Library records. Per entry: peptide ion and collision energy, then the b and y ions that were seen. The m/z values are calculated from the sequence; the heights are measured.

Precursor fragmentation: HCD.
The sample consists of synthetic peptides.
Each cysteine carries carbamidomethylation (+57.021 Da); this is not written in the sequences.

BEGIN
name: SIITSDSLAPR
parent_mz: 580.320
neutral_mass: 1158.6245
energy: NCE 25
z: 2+
           m/e  intensity (%)     assignment
--------------------------------------------
       846.432            100           y(8)
       201.123             76           b(2)
       959.516             60           y(9)
       745.384             55           y(7)
       480.261             28         y(9)++
       314.207             25           b(3)
       272.172             20           y(2)
       658.352             19           y(6)
       343.209             17           y(3)
       543.325             15           y(5)
       415.255             12           b(4)
       456.293              6           y(4)
       423.719              3         y(8)++
       617.314              2           b(6)
       704.346              2           b(7)
       175.119              1           y(1)
       888.467              1           b(9)
       817.430              1           b(8)
       502.287              1           b(5)
       536.803              1        y(10)++
       373.196              1         y(7)++
END

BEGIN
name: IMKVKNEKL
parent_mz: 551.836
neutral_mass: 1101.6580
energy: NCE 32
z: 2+
           m/e  intensity (%)     assignment
--------------------------------------------
       858.541            100           y(7)
       495.294             83         y(8)++
       730.446             62           y(6)
       631.377             51           y(5)
       429.774             50         y(7)++
       989.581             36           y(8)
       486.289             36         b(8)++
       472.295             26           b(4)
       245.132             20           b(2)
       260.197             19           y(2)
       503.282             14           y(4)
       843.476             10           b(7)
       132.102              9           y(1)
       373.227              8           b(3)
END

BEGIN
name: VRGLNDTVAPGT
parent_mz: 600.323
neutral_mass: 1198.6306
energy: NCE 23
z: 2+
           m/e  intensity (%)     assignment
--------------------------------------------
       926.505            100           b(9)
       274.140             87           y(3)
       855.468             18           b(8)
       345.177             15           y(4)
       463.756              3         b(9)++
       655.352              3           b(6)
       756.400              3           b(7)
       428.238              2         b(8)++
       540.793              2        b(11)++
       512.283              2        b(10)++
       378.704              1         b(7)++
       120.066              1           y(1)
      1080.580              1          b(11)
       177.087              1           y(2)
       256.177              1           b(2)
       426.282              1           b(4)
       540.325              1           b(5)
       944.468              1          y(10)
       545.293              1           y(6)
       444.245              1           y(5)
      1023.558              1          b(10)
       774.363              1           y(8)
END

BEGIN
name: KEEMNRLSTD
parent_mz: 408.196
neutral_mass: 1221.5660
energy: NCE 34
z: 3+
           m/e  intensity (%)     assignment
--------------------------------------------
       134.045            100           y(1)
       394.690             43         b(6)++
       494.748             19         b(8)++
       235.092             14           y(2)
       387.187             13           b(3)
       451.232             12         b(7)++
       258.145              6           b(2)
       788.372              4           b(6)
       705.353              4           y(6)
       545.271              3         b(9)++
       591.310              2           y(5)
       632.271              2           b(5)
END

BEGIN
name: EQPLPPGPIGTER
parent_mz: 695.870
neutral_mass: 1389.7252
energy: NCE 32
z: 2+
           m/e  intensity (%)     assignment
--------------------------------------------
       462.251            100         y(9)++
       923.495             90           y(9)
      1133.631             29          y(11)
       258.108             22           b(2)
       826.442             15           y(8)
       413.725             10         y(8)++
       355.161              8           b(3)
       729.389              5           y(7)
       468.245              4           b(4)
       175.119              3           y(1)
      1036.579              2          y(10)
       672.367              2           y(6)
       405.209              1           y(3)
       567.319              1        y(11)++
END